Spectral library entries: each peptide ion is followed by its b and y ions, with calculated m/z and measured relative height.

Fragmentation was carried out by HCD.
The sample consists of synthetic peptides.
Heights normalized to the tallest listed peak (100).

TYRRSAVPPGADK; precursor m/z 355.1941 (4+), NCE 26
543.296; 2 <b10^2>
487.251; 15 <y5>
466.259; 2 <b8^2>
417.733; 100 <b7^2>
390.198; 21 <y4>
368.198; 14 <b6^2>
333.177; 5 <y3>
292.656; 2 <y6^2>
262.140; 6 <y2>
244.129; 3 <y5^2>
147.113; 4 <y1>

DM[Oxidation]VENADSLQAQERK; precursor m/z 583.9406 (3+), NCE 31
1259.634; 4 <y11>
1145.591; 6 <y10>
1074.554; 12 <y9>
959.527; 17 <y8>
872.495; 9 <y7>
817.894; 3 <y14^2>
759.411; 36 <y6>
744.376; 100 <y13^2>
694.842; 85 <y12^2>
676.261; 3 <b6>
631.352; 40 <y5>
630.321; 49 <y11^2>
573.299; 19 <y10^2>
560.315; 18 <y4>
537.781; 10 <y9^2>
480.267; 19 <y8^2>
436.751; 5 <y7^2>
432.257; 5 <y3>
380.209; 6 <y6^2>
362.138; 13 <b3>
316.180; 2 <y5^2>
303.214; 9 <y2>
263.070; 79 <b2>
147.113; 15 <y1>

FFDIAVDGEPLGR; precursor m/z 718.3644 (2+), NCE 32
1141.585; 30 <y11>
1026.558; 16 <y10>
913.474; 82 <y9>
842.437; 55 <y8>
808.388; 1 <b7>
743.368; 70 <y7>
693.361; 2 <b6>
628.341; 72 <y6>
594.292; 8 <b5>
571.320; 5 <y5>
523.255; 6 <b4>
442.277; 51 <y4>
410.171; 100 <b3>
345.224; 2 <y3>
295.144; 22 <b2>
232.140; 9 <y2>
175.119; 10 <y1>

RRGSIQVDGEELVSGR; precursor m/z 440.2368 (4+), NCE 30
670.849; 23 <b12^2>
660.367; 6 <y6>
614.307; 100 <b11^2>
549.786; 47 <b10^2>
531.325; 16 <y5>
485.265; 18 <b9^2>
457.263; 15 <b4>
456.754; 37 <b8^2>
418.241; 54 <y4>
399.241; 4 <b7^2>
349.706; 6 <b6^2>
319.172; 54 <y3>
266.166; 1 <y5^2>
232.140; 6 <y2>
209.624; 3 <y4^2>
175.119; 6 <y1>

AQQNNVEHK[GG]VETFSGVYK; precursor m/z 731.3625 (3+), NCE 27
1391.666; 7 <b11>
1271.663; 7 <y10>
1029.525; 24 <y9>
996.992; 100 <y16^2>
932.963; 77 <y15^2>
930.457; 43 <y8>
875.942; 28 <y14^2>
818.920; 26 <y13^2>
801.414; 33 <y7>
769.386; 12 <y12^2>
704.865; 25 <y11^2>
700.366; 19 <y6>
696.337; 47 <b11^2>
636.335; 8 <y10^2>
582.281; 9 <b9^2>
556.247; 5 <b5>
553.298; 8 <y5>
466.266; 6 <y4>
328.162; 7 <b3>
310.176; 26 <y2>
200.103; 70 <b2>
147.113; 17 <y1>

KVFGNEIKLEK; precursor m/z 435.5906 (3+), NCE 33
1077.594; 23 <y9>
930.525; 77 <y8>
873.504; 15 <y7>
788.430; 15 <b7>
759.461; 23 <y6>
675.346; 23 <b6>
630.419; 38 <y5>
588.835; 8 <y10^2>
546.303; 8 <b5>
539.301; 77 <y9^2>
517.334; 100 <y4>
465.766; 38 <y8^2>
437.256; 15 <y7^2>
432.261; 8 <b4>
389.239; 77 <y3>
315.713; 15 <y5^2>
276.155; 46 <y2>
228.171; 15 <b2>
147.113; 85 <y1>

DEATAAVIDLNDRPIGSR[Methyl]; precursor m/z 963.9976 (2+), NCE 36
1384.670; 5 <b13>
1269.691; 4 <y11>
1156.607; 1 <y10>
1041.580; 4 <y9>
906.484; 41 <y17^2>
841.963; 18 <y16^2>
806.444; 5 <y15^2>
771.388; 2 <b8>
755.920; 5 <y14^2>
720.402; 4 <y13^2>
699.426; 22 <y6>
684.883; 6 <y12^2>
658.304; 8 <b7>
635.349; 2 <y11^2>
578.807; 4 <y10^2>
559.236; 19 <b6>
543.325; 23 <y5>
521.294; 100 <y9^2>
488.199; 7 <b5>
417.162; 9 <b4>
333.188; 5 <y3>
316.114; 15 <b3>
245.077; 23 <b2>
189.135; 14 <y1>

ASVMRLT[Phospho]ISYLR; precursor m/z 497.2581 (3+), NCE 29
709.865; 72 <y11^2>
666.349; 100 <y10^2>
651.382; 53 <y5>
616.815; 85 <y9^2>
551.294; 11 <y8^2>
538.298; 98 <y4>
451.266; 27 <y3>
288.203; 16 <y2>
175.119; 24 <y1>
159.076; 37 <b2>

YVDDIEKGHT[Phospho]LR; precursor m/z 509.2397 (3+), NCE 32
920.436; 11 <y7>
791.392; 19 <y6>
681.824; 37 <y11^2>
663.297; 49 <y5>
632.290; 100 <y10^2>
574.777; 77 <y9^2>
517.263; 25 <y8^2>
493.193; 10 <b4>
460.721; 13 <y7^2>
396.200; 15 <y6^2>
332.152; 8 <y5^2>
288.203; 93 <y2>
263.139; 56 <b2>
175.119; 59 <y1>

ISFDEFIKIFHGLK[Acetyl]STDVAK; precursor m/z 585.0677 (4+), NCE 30
1097.595; 2 <y10>
995.536; 16 <y17^2>
960.536; 14 <y9>
938.022; 8 <y16^2>
873.501; 11 <y15^2>
799.967; 12 <y14^2>
790.430; 6 <y7>
743.425; 13 <y13^2>
742.060; 100 <y19^3>
713.049; 52 <y18^3>
707.374; 2 <b18^3>
679.377; 6 <y12^2>
664.026; 14 <y17^3>
625.684; 5 <y16^3>
622.835; 5 <y11^2>
620.325; 6 <y6>
549.301; 5 <y10^2>
480.772; 1 <y9^2>
395.719; 2 <y7^2>
317.218; 9 <y3>
218.150; 7 <y2>
201.123; 18 <b2>
147.113; 10 <y1>

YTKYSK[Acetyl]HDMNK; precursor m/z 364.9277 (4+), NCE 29
1064.483; 2 <y8>
901.420; 12 <y7>
814.388; 9 <y6>
644.282; 31 <y5>
596.793; 13 <y9^2>
533.254; 47 <b8^2>
532.745; 100 <y8^2>
507.223; 30 <y4>
451.213; 35 <y7^2>
431.880; 31 <y10^3>
407.697; 16 <y6^2>
398.197; 13 <y9^3>
392.196; 23 <y3>
322.645; 11 <y5^2>
265.118; 2 <b2>
261.156; 20 <y2>
147.113; 24 <y1>

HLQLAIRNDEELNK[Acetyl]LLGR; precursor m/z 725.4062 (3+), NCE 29
1342.696; 1 <y11>
1228.653; 1 <y10>
1113.626; 7 <y9>
1019.076; 48 <y17^2>
984.584; 3 <y8>
962.534; 100 <y16^2>
915.497; 3 <b15^2>
898.505; 21 <y15^2>
858.955; 2 <b14^2>
855.541; 3 <y7>
841.963; 14 <y14^2>
806.444; 3 <y13^2>
749.902; 3 <y12^2>
742.457; 7 <y6>
716.881; 4 <b12^2>
660.339; 3 <b11^2>
628.414; 2 <y5>
595.817; 2 <b10^2>
563.330; 3 <b5>
531.296; 7 <b9^2>
492.293; 3 <b4>
458.309; 3 <y4>
416.761; 1 <b7^2>
379.209; 5 <b3>
345.224; 3 <y3>
251.150; 52 <b2>
232.140; 3 <y2>
175.119; 4 <y1>